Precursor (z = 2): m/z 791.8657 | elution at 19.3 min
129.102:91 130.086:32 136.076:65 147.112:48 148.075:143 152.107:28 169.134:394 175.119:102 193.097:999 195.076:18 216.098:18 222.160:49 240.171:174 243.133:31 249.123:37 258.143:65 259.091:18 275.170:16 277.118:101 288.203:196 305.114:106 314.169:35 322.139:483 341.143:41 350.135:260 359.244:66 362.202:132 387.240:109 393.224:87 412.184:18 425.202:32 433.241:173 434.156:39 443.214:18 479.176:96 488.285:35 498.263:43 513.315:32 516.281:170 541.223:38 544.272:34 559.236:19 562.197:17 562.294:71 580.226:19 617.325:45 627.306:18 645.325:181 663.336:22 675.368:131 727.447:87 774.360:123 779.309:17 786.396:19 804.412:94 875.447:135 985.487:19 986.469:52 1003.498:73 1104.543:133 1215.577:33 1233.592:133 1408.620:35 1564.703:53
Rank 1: [Carbamidomethyl]-YEETQAELEASQK
Probability: 65%
Runners-up: YE[Carbamidomethyl]ETQAELEASQK (prob. 5%)
The site of the modification is ambiguous.
Fragment matches (best match): y1-H2O = 129.102, y1-NH3 = 130.086, Y immonium = 136.076, y1 = 147.112, a1 = 193.097, SQ internal = 216.098, EL internal = 243.133, y2-NH3 = 258.143, EE internal = 259.091, y2 = 275.170, AEL internal = 314.169, a2 = 322.139, b2 = 350.135, y3 = 362.202, y4 = 433.241, AELE internal = 443.214, b3 = 479.176, y5-H2O = 544.272, y5 = 562.294, b4 = 580.226, y6 = 675.368, b6 = 779.309, y7-H2O = 786.396, y7 = 804.412, y8 = 875.447, y9-H2O = 985.487, y9-NH3 = 986.469, y9 = 1003.498, y10 = 1104.543, y11-H2O = 1215.577, y11 = 1233.592

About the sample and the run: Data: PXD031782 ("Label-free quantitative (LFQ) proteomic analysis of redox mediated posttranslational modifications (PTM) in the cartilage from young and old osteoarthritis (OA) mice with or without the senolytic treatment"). The sample under study is from Mus musculus. Conditions of this sample: strain: C57BL/6; material: knee joint cartilage; health: osteoarthritis (anterior cruciate ligament transection). Enzyme: trypsin. Instrument for these spectra: Q Exactive HF.